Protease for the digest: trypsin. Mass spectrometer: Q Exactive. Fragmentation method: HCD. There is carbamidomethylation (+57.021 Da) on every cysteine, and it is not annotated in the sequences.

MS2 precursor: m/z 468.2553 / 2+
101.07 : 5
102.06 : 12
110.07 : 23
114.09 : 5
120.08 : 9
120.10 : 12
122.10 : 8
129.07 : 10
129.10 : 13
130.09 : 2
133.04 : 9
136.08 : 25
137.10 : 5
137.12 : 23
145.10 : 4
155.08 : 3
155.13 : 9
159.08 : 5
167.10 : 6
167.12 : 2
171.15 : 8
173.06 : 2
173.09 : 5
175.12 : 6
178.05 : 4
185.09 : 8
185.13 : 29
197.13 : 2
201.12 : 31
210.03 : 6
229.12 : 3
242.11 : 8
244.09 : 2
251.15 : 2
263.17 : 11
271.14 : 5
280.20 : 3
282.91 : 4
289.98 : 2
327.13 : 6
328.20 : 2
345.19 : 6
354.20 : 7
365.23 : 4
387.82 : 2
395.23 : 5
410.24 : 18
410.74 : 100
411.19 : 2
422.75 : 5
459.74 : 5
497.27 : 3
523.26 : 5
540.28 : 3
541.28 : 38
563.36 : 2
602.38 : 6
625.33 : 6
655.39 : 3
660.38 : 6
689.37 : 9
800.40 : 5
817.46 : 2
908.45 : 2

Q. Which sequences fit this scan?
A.
1. DIR[Label:13C(6)15N(4)]PVCR[Label:13C(6)15N(4)] (prob. 0.90)

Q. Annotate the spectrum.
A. 410.74 (y6++) | 541.28 (y4) | 201.12 (a2) | 185.13 (y1) | 133.04 (imm(C(cam))) | 354.20 (y5++) | 395.23 (b3) | 459.74 (precursor-NH3++) | 271.14 (y4++) | 229.12 (b2) | 167.12 (y1-H2O)

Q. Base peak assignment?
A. The signal at m/z 410.74 is annotated y6++: the last 6 residues (IRPVCR), charge 2+.

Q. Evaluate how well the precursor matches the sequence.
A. Expected m/z 468.2534; deviation +4.2 ppm.

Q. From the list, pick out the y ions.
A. y1, y4, y5 and y6.